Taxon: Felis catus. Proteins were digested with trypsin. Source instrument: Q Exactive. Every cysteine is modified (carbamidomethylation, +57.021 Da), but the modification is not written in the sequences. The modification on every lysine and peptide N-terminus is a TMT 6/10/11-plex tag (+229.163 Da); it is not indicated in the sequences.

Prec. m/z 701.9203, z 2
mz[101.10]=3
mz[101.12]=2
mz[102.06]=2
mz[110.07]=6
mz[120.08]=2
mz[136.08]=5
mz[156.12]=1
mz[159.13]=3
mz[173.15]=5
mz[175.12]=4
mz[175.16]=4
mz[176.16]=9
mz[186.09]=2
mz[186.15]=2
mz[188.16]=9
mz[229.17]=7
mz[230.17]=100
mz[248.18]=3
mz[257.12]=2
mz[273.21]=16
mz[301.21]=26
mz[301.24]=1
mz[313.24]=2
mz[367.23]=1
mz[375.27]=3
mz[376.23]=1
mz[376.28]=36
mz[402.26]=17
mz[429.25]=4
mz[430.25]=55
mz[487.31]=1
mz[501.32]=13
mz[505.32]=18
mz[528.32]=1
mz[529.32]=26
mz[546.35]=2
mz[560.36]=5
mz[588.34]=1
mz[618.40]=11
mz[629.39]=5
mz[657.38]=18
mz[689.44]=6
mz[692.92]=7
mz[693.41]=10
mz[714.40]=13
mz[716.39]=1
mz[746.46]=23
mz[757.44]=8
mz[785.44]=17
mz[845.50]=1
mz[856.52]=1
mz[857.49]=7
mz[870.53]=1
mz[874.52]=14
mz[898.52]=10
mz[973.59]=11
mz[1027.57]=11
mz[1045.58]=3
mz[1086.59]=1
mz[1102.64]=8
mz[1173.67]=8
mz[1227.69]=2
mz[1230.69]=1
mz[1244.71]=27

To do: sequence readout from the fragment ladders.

Precursor m/z = 701.9203, charge = 2+, neutral mass = 1401.826 Da.

y series | from C-terminus | start H2O + H+ (19.018):
y1 376.28: +357.26 = K(+229.16)
y2 505.32: +129.04 = E
y3 618.40: +113.08 = L/I
y4 689.44: +71.04 = A
y5 746.46: +57.02 = G
y6 874.52: +128.06 = Q
y7 973.59: +99.07 = V
y8 1102.64: +129.05 = E
The last y ion falls 300.19 short of MH+, which corresponds to A with the terminal +229.16

From a start of one proton (1.007), the b ions read from the N-terminal end:
b1 301.21: +300.20 = A with the terminal +229.16
b2 430.25: +129.04 = E
b3 529.32: +99.07 = V
b4 657.38: +128.06 = Q
b5 714.40: +57.02 = G
b6 785.44: +71.04 = A
b7 898.52: +113.08 = L/I
b8 1027.57: +129.05 = E
From the last b ion to the whole peptide (MH+ - H2O): 357.25 = K(+229.16)

Peptide matched to the spectrum: AEVQGALEK, computed mass 1401.823 Da. The ladders do not distinguish L from I.

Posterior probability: 99%
Fragment matches: 102.06 (immonium E), 186.09 (int(QG)), 230.17 (cleaved tag), 257.12 (int(QGA)), 273.21 (a1), 301.21 (b1), 376.28 (y1), 402.26 (a2), 429.25 (y6-NH3^2), 430.25 (b2), 487.31 (y2-H2O), 501.32 (a3), 505.32 (y2), 529.32 (b3), 618.40 (y3), 629.39 (a4), 657.38 (b4), 689.44 (y4), 692.92 (prec-H2O^2), 693.41 (prec-NH3^2), 714.40 (b5), 746.46 (y5), 757.44 (a6), 785.44 (b6), 856.52 (y6-H2O), 857.49 (y6-NH3), 870.53 (a7), 874.52 (y6), 898.52 (b7), 973.59 (y7), 1027.57 (b8), 1102.64 (y8)